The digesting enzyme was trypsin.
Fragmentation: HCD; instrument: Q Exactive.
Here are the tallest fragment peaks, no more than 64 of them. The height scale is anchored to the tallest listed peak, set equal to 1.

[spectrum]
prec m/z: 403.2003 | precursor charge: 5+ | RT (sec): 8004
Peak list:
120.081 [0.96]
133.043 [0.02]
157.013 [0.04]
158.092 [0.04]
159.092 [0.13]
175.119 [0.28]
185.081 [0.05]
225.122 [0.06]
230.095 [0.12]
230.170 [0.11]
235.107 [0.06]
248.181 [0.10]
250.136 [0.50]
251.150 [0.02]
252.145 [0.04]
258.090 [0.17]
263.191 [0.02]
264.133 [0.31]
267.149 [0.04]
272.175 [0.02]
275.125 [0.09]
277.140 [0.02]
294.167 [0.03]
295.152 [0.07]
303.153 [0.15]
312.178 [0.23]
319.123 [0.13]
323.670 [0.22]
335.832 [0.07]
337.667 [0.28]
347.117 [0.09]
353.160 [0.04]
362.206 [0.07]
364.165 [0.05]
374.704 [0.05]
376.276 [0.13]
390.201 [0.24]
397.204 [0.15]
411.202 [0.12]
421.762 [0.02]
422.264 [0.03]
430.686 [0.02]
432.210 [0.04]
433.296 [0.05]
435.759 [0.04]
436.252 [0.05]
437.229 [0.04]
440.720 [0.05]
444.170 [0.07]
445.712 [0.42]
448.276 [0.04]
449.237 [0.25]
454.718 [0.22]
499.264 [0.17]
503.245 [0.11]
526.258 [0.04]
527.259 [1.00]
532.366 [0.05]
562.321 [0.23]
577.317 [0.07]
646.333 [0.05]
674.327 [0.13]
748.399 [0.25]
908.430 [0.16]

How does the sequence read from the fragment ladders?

From precursor m/z 403.2003 and charge 5+, the neutral mass comes to 2010.965 Da.

With water plus a proton (19.018) as the starting point, the y ladder from the C-terminus reads:
y1 175.119: +156.101 = R
y2 312.178: +137.059 = H
y3 449.237: +137.059 = H
y4 562.321: +113.084 = L/I
y5 748.399: +186.078 = W
The last y ion falls 1263.57 short of MH+, which corresponds to residues left unassigned

The b series is read from the N-terminus and starts from a proton (1.007):
b1 390.201: +389.194 = C(+57.02) with the terminal +229.16
b2 527.259: +137.058 = H
b3 674.327: +147.068 = F
b5 908.430: +234.103 = a gap consistent with A + Y, or F + S, or H + P

Joining the ladders at b 908.430 and y 748.399: 356.15 = residues left unassigned

From these steps alone: [TMT6plex]-C[Carbamidomethyl]HF<234.103><356.15>WLHHR. Leu and Ile weigh the same, so both are written L.

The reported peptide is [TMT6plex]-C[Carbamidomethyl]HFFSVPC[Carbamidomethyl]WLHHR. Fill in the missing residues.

The gap of 234.103 is FS, calculated 234.100.
The gap of 356.15 is VPC[Carbamidomethyl], calculated 356.152.
Whole peptide: calculated 2010.966 Da, measured 2010.965.

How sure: almost certain
Fragment matches:
immonium F: 120.081
immonium C(cam): 133.043
y1-NH3: 158.092
immonium W: 159.092
y1: 175.119
y3++: 225.122
PC[Carbamidomethyl]-CO internal: 230.095
cleaved tag: 230.170
FS internal: 235.107
y5+++: 250.136
LH internal: 251.150
PC[Carbamidomethyl] internal: 258.090
b2++: 264.133
HH internal: 275.125
y2-H2O: 294.167
y2-NH3: 295.152
y2: 312.178
C[Carbamidomethyl]W-CO internal: 319.123
y7+++: 335.832
b3++: 337.667
C[Carbamidomethyl]W internal: 347.117
a1: 362.206
y5++: 374.704
b1: 390.201
b4++: 411.202
y3-NH3: 432.210
WLH internal: 437.229
PC[Carbamidomethyl]W internal: 444.170
b5-H2O++: 445.712
y3: 449.237
b5++: 454.718
a2: 499.264
y7++: 503.245
b2: 527.259
y4: 562.321
a3: 646.333
b3: 674.327
y5: 748.399
b5: 908.430